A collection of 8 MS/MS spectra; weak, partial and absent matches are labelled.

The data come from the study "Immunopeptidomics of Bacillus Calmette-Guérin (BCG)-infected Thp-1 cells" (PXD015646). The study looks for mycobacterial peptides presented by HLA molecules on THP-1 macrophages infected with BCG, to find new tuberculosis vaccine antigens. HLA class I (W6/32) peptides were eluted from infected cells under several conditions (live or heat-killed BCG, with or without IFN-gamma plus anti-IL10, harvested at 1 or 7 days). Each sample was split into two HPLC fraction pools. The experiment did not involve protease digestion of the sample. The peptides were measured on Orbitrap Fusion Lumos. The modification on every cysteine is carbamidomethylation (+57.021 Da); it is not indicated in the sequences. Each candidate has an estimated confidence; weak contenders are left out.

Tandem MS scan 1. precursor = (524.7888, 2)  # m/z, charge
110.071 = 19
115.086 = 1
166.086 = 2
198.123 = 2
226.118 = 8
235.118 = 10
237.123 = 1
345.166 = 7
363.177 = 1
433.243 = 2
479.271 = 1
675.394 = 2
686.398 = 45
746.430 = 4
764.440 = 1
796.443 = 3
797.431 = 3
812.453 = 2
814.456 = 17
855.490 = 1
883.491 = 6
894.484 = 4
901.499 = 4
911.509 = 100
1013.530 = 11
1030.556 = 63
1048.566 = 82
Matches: none found

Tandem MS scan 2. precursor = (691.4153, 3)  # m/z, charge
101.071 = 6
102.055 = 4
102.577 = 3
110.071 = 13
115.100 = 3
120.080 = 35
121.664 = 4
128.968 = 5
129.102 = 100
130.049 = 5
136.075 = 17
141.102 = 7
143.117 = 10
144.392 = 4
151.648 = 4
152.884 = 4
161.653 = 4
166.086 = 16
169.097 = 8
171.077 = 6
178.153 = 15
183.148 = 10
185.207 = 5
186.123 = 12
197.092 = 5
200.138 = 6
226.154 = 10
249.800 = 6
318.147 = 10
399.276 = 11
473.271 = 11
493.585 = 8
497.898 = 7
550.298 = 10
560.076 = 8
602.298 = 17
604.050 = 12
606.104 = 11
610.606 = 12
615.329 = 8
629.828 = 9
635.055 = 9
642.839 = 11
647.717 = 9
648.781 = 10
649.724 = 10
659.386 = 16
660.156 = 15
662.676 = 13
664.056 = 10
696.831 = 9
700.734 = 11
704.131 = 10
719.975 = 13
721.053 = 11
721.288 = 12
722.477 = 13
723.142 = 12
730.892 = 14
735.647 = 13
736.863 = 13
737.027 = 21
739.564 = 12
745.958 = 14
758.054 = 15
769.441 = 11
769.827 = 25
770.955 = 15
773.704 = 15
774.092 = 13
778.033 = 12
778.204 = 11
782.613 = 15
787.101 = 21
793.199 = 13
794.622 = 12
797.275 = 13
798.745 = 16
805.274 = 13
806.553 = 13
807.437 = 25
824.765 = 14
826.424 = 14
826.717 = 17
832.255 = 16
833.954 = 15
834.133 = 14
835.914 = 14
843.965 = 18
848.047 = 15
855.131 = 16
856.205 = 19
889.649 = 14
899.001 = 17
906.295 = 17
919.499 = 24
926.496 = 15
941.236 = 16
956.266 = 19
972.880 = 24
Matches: none found

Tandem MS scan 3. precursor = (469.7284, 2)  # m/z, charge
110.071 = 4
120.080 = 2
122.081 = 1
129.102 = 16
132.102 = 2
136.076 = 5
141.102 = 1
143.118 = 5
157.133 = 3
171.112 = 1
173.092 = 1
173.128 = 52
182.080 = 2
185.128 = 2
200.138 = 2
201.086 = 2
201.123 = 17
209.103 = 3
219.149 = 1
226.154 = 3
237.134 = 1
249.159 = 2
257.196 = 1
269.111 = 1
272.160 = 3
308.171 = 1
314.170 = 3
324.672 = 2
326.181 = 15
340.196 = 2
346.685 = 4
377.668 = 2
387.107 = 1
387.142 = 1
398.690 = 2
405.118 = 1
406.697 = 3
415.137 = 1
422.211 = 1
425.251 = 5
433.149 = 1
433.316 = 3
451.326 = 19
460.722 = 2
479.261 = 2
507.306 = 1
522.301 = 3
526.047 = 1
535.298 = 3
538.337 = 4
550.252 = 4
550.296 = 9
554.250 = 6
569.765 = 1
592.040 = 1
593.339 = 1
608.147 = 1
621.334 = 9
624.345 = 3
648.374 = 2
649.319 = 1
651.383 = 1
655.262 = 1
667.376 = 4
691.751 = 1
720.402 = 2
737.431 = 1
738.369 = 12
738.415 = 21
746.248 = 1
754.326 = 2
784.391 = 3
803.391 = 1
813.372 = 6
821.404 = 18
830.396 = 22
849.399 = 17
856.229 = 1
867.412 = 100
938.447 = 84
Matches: no reliable match

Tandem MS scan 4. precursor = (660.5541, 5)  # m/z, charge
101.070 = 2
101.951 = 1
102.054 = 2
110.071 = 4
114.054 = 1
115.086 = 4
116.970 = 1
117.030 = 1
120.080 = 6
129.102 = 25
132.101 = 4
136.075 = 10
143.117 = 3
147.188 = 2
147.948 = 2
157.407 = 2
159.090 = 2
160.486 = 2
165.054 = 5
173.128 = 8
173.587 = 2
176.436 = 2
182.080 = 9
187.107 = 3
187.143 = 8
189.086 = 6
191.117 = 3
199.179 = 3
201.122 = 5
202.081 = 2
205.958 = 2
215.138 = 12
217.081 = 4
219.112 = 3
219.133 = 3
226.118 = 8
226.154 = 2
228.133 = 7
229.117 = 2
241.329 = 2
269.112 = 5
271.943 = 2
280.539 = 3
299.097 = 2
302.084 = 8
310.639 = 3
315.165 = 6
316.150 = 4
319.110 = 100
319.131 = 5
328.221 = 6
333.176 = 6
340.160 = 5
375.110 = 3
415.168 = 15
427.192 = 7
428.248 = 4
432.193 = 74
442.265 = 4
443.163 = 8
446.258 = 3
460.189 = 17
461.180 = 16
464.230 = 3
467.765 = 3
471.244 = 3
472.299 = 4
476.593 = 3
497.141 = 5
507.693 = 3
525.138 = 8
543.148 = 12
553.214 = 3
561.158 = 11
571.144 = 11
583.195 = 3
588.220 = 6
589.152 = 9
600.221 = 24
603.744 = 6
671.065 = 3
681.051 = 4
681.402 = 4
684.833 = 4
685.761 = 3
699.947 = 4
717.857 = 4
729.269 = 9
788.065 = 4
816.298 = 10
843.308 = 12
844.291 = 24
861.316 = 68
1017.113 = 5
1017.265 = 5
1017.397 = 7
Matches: not identified

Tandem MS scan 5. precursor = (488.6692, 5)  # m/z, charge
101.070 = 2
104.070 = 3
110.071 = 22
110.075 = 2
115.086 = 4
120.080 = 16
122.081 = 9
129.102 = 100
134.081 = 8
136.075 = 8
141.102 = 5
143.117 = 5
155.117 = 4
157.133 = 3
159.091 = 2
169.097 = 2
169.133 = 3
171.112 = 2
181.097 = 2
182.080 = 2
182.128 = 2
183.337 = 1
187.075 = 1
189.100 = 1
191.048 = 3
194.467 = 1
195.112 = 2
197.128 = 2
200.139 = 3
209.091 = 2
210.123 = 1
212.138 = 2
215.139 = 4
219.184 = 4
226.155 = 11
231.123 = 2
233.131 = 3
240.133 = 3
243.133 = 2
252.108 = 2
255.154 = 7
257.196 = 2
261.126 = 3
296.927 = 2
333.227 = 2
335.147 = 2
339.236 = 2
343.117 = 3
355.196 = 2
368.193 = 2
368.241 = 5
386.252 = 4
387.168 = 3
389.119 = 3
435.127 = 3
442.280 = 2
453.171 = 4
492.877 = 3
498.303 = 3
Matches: unknown

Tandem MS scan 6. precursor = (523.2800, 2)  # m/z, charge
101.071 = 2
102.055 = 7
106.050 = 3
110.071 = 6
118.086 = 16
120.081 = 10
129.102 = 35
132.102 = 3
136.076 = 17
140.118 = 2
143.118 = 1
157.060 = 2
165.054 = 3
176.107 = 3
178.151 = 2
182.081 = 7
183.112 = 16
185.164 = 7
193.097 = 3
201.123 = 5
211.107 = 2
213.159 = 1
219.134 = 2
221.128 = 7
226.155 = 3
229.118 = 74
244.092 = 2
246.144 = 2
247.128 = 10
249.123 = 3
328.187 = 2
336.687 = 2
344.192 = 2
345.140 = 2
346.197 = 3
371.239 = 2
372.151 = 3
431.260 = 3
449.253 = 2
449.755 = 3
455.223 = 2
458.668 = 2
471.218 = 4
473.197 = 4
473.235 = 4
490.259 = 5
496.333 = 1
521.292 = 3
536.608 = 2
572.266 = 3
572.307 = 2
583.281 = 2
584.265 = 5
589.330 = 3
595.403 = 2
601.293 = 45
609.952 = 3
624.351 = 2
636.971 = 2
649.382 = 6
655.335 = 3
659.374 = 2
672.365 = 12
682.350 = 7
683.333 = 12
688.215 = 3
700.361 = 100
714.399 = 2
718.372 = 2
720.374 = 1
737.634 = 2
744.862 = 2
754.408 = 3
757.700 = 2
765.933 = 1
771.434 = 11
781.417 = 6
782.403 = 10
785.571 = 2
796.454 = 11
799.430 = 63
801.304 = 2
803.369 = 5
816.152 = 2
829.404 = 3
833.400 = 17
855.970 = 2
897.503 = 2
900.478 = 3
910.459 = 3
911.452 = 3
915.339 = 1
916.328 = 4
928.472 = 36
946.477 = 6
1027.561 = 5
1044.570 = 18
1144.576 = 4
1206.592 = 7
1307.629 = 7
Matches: {"KTNEQVVEV": "95%"}
Identified fragments: 101.071 (imm(Q)) | 102.055 (imm(E)) | 118.086 (y1) | 229.118 (y2-18) | 244.092 (NE internal) | 247.128 (y2) | 328.187 (y3-18) | 344.192 (b3) | 345.140 (TNE internal) | 346.197 (y3) | 372.151 (NEQ internal) | 455.223 (b4-18) | 471.218 (NEQV internal) | 473.197 (TNEQ internal) | 473.235 (b4) | 583.281 (b5-18) | 584.265 (b5-17) | 601.293 (b5) | 672.365 (a6) | 682.350 (b6-18) | 683.333 (b6-17) | 700.361 (b6) | 771.434 (a7) | 781.417 (b7-18) | 782.403 (b7-17) | 799.430 (b7) | 900.478 (a8) | 910.459 (b8-18) | 911.452 (b8-17) | 928.472 (b8)

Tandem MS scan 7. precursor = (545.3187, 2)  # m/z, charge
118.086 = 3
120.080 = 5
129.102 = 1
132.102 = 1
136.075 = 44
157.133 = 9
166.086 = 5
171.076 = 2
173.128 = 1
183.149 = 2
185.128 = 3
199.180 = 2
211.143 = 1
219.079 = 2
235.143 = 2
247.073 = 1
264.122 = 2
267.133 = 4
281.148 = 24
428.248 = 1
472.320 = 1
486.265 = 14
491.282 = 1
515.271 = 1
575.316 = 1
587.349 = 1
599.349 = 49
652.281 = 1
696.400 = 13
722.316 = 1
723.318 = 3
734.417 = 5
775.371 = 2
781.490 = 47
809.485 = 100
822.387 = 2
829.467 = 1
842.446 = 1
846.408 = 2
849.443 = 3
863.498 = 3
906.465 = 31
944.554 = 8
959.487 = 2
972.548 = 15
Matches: {"RTLDLPIYV": "90%"}
Identified fragments: 118.086 (y1) | 136.075 (imm(Y)) | 183.149 (LP-28 internal) | 211.143 (LP internal) | 281.148 (y2) | 486.265 (b4) | 491.282 (y4) | 599.349 (b5) | 696.400 (b6) | 781.490 (a7) | 809.485 (b7) | 944.554 (a8) | 972.548 (b8)

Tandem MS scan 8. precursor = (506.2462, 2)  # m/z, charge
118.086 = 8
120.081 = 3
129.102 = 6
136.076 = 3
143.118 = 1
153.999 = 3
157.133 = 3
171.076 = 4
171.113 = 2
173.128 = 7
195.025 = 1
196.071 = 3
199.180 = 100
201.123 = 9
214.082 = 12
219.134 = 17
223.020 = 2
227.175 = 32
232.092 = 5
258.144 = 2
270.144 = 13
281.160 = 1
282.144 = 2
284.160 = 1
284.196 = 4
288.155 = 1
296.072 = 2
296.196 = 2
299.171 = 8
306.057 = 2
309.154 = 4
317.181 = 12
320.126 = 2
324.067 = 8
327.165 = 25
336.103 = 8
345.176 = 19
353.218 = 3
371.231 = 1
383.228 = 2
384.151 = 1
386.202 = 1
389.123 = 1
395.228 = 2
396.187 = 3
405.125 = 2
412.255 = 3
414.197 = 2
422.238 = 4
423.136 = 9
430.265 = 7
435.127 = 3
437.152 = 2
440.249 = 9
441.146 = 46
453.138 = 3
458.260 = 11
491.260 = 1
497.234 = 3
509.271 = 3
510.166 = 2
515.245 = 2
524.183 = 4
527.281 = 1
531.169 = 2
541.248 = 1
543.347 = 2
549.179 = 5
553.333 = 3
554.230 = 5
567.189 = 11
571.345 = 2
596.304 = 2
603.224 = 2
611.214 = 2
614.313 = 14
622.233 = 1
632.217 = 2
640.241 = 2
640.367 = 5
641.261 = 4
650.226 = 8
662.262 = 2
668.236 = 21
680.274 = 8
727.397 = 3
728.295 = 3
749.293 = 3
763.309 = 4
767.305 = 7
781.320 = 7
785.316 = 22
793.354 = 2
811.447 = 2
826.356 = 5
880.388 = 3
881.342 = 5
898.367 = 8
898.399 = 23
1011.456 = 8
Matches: no reliable match